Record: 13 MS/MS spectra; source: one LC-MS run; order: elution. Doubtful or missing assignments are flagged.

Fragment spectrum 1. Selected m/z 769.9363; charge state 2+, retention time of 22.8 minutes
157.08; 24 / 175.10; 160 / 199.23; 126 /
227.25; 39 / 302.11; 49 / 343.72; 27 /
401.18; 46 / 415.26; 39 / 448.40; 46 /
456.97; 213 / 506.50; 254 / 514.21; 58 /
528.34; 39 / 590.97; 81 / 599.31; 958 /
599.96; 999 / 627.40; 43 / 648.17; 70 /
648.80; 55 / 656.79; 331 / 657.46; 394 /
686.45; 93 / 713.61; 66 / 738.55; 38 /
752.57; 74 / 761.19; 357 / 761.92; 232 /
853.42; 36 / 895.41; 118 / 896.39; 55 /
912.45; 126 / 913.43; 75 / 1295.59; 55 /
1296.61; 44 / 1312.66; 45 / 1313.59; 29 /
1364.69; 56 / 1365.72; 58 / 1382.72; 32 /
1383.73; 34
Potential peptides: {"IIN(+0.98)GEVPEGLKGRR": "98%"}
Measured neutral mass: 1537.858 Da
Annotated peaks:
- y11 2+ or a6, 599.31
- parent-H2O 2+, 761.19
- y12 2+, 656.79
- y9 2+, 506.50
- parent-NH3 2+, 761.92
- y8 2+, 456.97
- y1, 175.10
- y8, 912.45
- a2, 199.23
- y8-NH3, 895.41
- y6, 686.45
- y8 isotope, 913.43
- y13 2+, 713.61
- b13 isotope, 1365.72
- b13, 1364.69
- y8-NH3 isotope, 896.39
- y12-NH3, 1295.59
- y12, 1312.66
- y12-NH3 isotope, 1296.61
- b6, 627.40
- b2, 227.25
- b5, 528.34
- b8, 853.42
- y12 isotope, 1313.59
- y1-H2O, 157.08

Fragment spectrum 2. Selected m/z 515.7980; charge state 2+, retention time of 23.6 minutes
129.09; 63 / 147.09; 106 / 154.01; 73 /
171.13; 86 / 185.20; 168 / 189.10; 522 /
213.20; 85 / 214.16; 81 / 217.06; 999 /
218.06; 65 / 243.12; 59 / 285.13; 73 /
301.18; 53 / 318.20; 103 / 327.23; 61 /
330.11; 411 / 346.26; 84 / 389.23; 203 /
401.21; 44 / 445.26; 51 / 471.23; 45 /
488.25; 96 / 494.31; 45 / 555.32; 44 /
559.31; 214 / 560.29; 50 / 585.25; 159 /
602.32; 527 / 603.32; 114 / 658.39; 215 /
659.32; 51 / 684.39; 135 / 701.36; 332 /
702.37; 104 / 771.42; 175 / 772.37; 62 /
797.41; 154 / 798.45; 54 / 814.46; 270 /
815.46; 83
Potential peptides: {"SELVNVAK(+43.01)K": "90%"}
Measured neutral mass: 1029.581 Da
Annotated peaks:
- b2, 217.06
- y5, 602.32
- a2, 189.10
- b3, 330.11
- y6, 701.36
- y7, 814.46
- y3, 389.23
- y5-NH3, 585.25
- y7-NH3, 797.41
- y6-NH3, 684.39
- y5 isotope, 603.32
- y1, 147.09
- y6 isotope, 702.37
- y2, 318.20
- y4, 488.25
- y7 isotope, 815.46
- y1-H2O, 129.09
- y7-NH3 isotope, 798.45
- y2-NH3, 301.18
- y4-NH3, 471.23
- a4, 401.21

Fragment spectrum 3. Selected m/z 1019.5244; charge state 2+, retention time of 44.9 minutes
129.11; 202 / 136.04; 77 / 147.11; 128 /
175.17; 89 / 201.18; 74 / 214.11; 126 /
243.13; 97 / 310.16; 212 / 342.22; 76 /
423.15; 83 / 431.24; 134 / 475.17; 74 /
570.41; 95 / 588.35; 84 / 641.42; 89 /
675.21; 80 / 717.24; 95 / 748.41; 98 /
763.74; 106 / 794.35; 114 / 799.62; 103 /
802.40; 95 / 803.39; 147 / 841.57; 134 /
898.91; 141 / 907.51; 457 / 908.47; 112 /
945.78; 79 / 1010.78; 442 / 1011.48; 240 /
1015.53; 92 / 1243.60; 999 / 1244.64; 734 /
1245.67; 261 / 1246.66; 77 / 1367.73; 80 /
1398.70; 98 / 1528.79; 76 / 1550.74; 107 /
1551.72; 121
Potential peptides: {"QIDAN(+0.98)QGGNQRITAFIYK": "45%", "Q(+0.98)IDANQGGNQRITAFIYK": "30%", "QIDANQGGNQ(+0.98)RITAFIYK": "10%", "QIDANQ(+0.98)GGNQRITAFIYK": "5%"}
Positional isomers that this scan does not fully resolve.
Measured neutral mass: 2037.034 Da
Annotated peaks for the leading candidate:
- parent-H2O 2+, 1010.78
- y8, 1011.48
- y2, 310.16
- y1-H2O, 129.11
- y16 2+, 898.91
- y15 2+, 841.57
- y1, 147.11
- a2, 214.11
- y13 2+, 748.41
- y4, 570.41
- y5, 641.42
- y3, 423.15
- y12, 1367.73
- y12-H2O 2+, 675.21
- immonium Y, 136.04

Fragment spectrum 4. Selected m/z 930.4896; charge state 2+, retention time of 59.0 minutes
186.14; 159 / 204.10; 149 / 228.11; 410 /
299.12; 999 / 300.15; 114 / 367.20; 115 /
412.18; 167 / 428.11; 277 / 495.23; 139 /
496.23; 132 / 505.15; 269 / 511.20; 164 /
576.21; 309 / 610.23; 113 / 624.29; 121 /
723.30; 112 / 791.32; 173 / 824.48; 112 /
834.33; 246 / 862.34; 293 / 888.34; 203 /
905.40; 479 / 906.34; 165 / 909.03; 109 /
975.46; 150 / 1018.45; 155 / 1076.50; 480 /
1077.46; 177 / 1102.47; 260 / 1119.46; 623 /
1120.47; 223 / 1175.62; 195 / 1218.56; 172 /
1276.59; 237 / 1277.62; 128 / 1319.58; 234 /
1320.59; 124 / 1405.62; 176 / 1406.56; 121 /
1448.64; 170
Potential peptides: {"INALETVTIASK(+43.01)AGDEGK": "90%"}
Measured neutral mass: 1858.965 Da
Annotated peaks:
- b3, 299.12
- y11, 1119.46
- y9, 905.40
- b2, 228.11
- y6, 576.21
- y5, 505.15
- y11-NH3, 1102.47
- y8, 834.33
- y13, 1319.58
- y11 isotope, 1120.47
- y9-NH3, 888.34
- y12, 1218.56
- y14, 1448.64
- b4, 412.18
- y9 isotope, 906.34
- y2-H2O, 186.14
- y10, 1018.45
- y2, 204.10
- y13 isotope, 1320.59
- b6-H2O, 624.29
- y12 2+, 610.23
- b7-H2O, 723.30
- b8-H2O, 824.48

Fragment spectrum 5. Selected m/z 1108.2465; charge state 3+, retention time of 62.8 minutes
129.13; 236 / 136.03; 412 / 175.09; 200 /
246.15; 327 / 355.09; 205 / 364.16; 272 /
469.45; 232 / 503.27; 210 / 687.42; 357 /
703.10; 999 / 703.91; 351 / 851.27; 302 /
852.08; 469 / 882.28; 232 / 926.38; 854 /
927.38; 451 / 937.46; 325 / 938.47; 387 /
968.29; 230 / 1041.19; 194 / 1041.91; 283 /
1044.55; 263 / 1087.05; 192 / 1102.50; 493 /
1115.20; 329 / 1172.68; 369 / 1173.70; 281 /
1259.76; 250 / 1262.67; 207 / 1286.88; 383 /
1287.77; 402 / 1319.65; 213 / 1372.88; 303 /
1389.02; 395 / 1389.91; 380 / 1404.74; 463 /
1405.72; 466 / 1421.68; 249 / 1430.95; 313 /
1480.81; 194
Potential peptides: {"SLYVDTAPMRGQIQDIEPEQIHLAIKEAR at M+1": "85%"}
Measured neutral mass: 3321.718 Da (M+1 peak)
Annotated peaks:
- y12 2+, 703.10
- y12 isotope, 1405.72
- y12, 1404.74
- immonium Y, 136.03
- y22 2+, 1286.88
- y20 2+, 1172.68
- y6, 687.42
- y2, 246.15
- y8, 937.46
- y24 2+, 1372.88
- b3, 364.16
- y25-NH3 2+ or y25-H2O 2+, 1421.68
- y8 2+, 469.45
- b12, 1319.65
- y4, 503.27
- y1, 175.09
- y27 3+, 1041.19

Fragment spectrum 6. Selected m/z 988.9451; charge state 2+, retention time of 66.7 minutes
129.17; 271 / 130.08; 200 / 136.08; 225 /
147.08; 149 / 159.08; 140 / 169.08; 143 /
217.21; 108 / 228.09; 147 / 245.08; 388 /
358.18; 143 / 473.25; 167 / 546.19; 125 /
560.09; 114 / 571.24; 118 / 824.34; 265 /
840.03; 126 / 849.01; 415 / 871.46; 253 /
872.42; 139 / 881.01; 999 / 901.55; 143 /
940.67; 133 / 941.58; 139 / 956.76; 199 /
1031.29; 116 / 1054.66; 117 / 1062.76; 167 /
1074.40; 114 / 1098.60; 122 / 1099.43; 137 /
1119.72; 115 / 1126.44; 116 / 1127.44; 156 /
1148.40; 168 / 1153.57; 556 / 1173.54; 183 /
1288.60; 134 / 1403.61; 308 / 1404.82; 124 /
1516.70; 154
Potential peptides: {"SEPM(+15.99)LN(+0.98)DTESYFNTAIK": "90%"}
Measured neutral mass: 1975.876 Da
Annotated peaks:
- y15 2+, 881.01
- y12, 1403.61
- y1-H2O, 129.17
- immonium Y, 136.08
- y10, 1173.54
- y13, 1516.70
- y1, 147.08
- y11, 1288.60
- y5 or a5, 546.19
- b2, 217.21

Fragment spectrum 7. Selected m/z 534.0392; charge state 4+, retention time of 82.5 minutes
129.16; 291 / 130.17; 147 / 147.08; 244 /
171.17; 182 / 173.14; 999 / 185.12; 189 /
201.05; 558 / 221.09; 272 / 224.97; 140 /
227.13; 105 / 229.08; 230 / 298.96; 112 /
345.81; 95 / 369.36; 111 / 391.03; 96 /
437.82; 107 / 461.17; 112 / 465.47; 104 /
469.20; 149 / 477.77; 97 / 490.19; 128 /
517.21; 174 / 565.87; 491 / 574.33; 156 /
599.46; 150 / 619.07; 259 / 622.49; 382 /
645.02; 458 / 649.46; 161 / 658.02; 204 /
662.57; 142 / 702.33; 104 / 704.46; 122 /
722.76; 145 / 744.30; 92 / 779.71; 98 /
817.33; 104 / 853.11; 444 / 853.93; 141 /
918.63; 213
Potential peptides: {"TVPMFNEALAELN(+0.98)KIASRK": "90%"}
Measured neutral mass: 2132.128 Da
Annotated peaks:
- a2, 173.14
- b2, 201.05
- y10 2+, 565.87
- y17 3+, 645.02
- y15 2+, 853.11
- y11 2+, 622.49
- y1-H2O, 129.16
- y1, 147.08
- y16 2+, 918.63
- y12 2+, 658.02
- y5, 574.33
- y13 2+, 722.76
- y4, 461.17
- y7, 817.33
- y6, 702.33
- y14 2+, 779.71

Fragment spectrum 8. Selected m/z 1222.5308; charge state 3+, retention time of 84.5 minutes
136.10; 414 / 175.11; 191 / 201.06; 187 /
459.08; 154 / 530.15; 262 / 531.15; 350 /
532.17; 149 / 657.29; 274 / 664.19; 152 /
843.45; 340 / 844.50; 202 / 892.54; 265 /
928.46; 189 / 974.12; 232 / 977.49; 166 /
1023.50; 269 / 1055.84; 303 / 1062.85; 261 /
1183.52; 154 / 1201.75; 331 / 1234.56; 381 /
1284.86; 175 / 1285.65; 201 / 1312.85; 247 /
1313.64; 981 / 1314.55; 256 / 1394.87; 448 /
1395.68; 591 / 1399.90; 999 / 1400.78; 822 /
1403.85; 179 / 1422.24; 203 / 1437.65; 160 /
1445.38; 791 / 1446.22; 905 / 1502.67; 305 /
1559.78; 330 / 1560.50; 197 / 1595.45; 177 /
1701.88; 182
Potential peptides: no confident match
Measured neutral mass: 3664.571 Da

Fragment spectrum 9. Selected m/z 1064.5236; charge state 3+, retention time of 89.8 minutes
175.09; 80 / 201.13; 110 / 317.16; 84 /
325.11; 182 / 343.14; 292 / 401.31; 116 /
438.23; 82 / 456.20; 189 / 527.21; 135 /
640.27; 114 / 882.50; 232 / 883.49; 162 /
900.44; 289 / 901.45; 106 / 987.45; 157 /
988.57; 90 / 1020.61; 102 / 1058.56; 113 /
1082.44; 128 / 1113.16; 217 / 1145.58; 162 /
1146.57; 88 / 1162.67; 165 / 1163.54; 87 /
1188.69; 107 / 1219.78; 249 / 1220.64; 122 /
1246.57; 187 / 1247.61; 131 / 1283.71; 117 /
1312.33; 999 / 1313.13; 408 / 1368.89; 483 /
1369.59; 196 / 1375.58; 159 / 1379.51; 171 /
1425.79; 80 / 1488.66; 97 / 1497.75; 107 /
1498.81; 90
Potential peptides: unassigned
Measured neutral mass: 3190.549 Da

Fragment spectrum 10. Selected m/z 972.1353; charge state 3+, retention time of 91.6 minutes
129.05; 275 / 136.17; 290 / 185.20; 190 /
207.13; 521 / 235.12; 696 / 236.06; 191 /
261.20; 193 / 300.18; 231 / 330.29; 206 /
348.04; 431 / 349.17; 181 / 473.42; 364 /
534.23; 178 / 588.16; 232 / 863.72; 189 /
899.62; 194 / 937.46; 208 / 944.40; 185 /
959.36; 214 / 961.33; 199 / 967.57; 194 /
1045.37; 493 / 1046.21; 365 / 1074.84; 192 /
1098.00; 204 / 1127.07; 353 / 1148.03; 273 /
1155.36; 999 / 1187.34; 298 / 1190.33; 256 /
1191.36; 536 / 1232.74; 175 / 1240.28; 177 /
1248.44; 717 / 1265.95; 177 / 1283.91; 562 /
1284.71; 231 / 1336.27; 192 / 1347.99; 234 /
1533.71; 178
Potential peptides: {"SFLADAGYGEQELDAN(+0.98)SALMELDKGLR": "90%"}
Protein: Integrator complex subunit 7 (Ints7, Q7TQK1)
Residues: 8-34
Measured neutral mass: 2913.384 Da
Annotated peaks:
- y21 2+, 1155.36
- y23 2+, 1248.44
- b2, 235.12
- y24 2+, 1283.91
- y22 2+, 1191.36
- a2, 207.13
- y19 2+, 1045.37
- b3, 348.04
- y4, 473.42
- y20 2+, 1127.07
- immonium Y, 136.17
- y5, 588.16
- y8, 961.33
- y8-NH3, 944.40
- y14, 1533.71
- b5, 534.23
- y11, 1232.74

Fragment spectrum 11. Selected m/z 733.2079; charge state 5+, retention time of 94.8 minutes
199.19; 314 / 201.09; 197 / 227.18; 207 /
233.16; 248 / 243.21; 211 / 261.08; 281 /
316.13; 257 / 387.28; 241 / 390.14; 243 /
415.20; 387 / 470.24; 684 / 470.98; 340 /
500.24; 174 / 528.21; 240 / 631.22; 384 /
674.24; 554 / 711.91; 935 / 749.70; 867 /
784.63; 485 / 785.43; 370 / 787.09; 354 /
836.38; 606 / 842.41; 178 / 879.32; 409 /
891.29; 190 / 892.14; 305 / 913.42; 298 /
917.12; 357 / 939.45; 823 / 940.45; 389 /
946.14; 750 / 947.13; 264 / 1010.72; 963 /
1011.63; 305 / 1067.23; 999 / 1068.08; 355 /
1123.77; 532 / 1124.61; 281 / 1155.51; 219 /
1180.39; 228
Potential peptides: {"LSDVIEQQLEFLILEGTLRPGEKLPPERELAK at M+1": "55%", "LSDVIEQQ(+0.98)LEFLILEGTLRPGEKLPPERELAK": "15%", "LSDVIEQ(+0.98)QLEFLILEGTLRPGEKLPPERELAK": "10%"}
Measured neutral mass: 3661.003 Da (M+1 peak)
Annotated peaks for the leading candidate:
- y19 2+, 1067.23
- y18 2+, 1010.72
- y19 3+, 711.91
- y20 3+, 749.70
- y8, 939.45
- y17 2+, 946.14
- y8 2+, 470.24
- y22 3+, 836.38
- y18 3+, 674.24
- y20 2+, 1123.77
- y23 3+, 879.32
- y8 isotope, 940.45
- b4, 415.20
- y17 3+, 631.22
- y24 3+, 917.12
- b8, 913.42
- b3, 316.13
- a4, 387.28
- b5, 528.21
- y21 2+, 1180.39
- b10, 1155.51
- b2, 201.09
- y7, 842.41
- a5, 500.24

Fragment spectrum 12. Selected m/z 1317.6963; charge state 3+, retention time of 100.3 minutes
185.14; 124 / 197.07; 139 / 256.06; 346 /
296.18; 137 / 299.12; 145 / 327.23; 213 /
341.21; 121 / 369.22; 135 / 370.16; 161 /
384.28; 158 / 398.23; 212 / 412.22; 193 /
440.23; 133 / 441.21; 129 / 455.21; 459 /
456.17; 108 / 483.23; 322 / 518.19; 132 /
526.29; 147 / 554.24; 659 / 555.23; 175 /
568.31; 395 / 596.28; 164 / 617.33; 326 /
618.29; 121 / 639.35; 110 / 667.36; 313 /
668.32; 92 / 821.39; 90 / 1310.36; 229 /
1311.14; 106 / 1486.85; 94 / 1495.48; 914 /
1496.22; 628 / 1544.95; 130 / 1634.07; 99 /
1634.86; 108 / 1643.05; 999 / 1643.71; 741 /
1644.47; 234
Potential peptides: no confident match
Measured neutral mass: 3950.067 Da

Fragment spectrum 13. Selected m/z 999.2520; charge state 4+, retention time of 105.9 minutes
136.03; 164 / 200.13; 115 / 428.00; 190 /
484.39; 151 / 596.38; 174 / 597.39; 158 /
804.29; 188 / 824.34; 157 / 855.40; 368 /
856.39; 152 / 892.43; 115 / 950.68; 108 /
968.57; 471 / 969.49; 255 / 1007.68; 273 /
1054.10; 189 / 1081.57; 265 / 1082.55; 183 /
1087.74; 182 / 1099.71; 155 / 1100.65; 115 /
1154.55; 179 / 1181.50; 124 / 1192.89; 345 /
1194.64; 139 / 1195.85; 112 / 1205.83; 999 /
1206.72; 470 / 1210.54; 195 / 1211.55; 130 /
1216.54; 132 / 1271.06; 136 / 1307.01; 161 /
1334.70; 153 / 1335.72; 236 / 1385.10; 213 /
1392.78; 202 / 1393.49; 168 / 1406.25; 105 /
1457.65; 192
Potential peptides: {"TRLIIEELLEDGSDPDALYTIEHHLSADDLETLEK": "90%"}
Measured neutral mass: 3992.979 Da
Specificity: one end was not made by the enzyme
Annotated peaks:
- y21 2+, 1205.83
- b8, 968.57
- b7, 855.40
- y17 2+, 1007.68
- b9, 1081.57
- b8 isotope, 969.49
- y25 2+, 1392.78
- b10, 1210.54
- y26 2+, 1457.65
- y21 3+, 804.29
- b9 isotope, 1082.55
- immonium Y, 136.03
- y23 2+, 1307.01
- y19 2+, 1099.71
- b7 isotope, 856.39
- b4, 484.39
- y11-NH3, 1216.54
- b10 isotope, 1211.55

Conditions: Protease used: trypsin. Instrument used: Orbitrap Fusion. Fragmentation used: HCD. Fragment masses are of low resolution, good to about 0.5 m/z.